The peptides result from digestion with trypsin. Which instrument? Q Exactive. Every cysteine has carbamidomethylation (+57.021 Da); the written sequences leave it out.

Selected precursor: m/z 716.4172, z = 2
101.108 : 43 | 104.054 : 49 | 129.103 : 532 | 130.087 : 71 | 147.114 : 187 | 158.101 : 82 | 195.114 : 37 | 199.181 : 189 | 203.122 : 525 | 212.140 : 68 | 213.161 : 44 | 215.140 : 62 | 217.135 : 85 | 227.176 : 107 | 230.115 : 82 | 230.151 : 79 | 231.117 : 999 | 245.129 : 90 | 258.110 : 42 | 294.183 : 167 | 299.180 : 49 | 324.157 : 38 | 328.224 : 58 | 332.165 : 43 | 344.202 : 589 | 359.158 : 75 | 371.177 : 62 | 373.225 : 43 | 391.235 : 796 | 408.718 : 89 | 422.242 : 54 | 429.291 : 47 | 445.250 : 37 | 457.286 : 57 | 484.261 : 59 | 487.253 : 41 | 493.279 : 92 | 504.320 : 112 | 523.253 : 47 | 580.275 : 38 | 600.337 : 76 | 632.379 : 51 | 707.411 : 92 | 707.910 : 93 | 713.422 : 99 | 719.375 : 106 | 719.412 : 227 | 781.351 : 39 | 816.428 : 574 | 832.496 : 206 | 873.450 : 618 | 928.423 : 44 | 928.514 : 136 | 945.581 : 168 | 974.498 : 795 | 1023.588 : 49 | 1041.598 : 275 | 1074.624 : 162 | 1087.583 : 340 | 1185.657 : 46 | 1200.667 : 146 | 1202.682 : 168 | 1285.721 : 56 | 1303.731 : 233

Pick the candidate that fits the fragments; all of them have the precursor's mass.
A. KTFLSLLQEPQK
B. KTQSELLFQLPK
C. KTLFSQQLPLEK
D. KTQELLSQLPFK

KTQELLSQLPFK, option D.

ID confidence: secure, 99%
Fragment assignments: 101.108 -> a1, 129.103 -> y1-H2O, 130.087 -> y1-NH3, 147.114 -> y1, 212.140 -> b2-H2O, 230.151 -> b2, 294.183 -> y2, 359.158 -> int(TQE), 373.225 -> y3-H2O, 391.235 -> y3, 487.253 -> b4, 504.320 -> y4, 600.337 -> b5, 632.379 -> y5, 707.411 -> parent-H2O++, 707.910 -> parent-NH3++, 713.422 -> b6, 719.412 -> y6, 832.496 -> y7, 928.514 -> b8, 945.581 -> y8, 1023.588 -> b9-H2O, 1041.598 -> b9, 1074.624 -> y9, 1185.657 -> y10-NH3, 1202.682 -> y10, 1285.721 -> b11, 1303.731 -> y11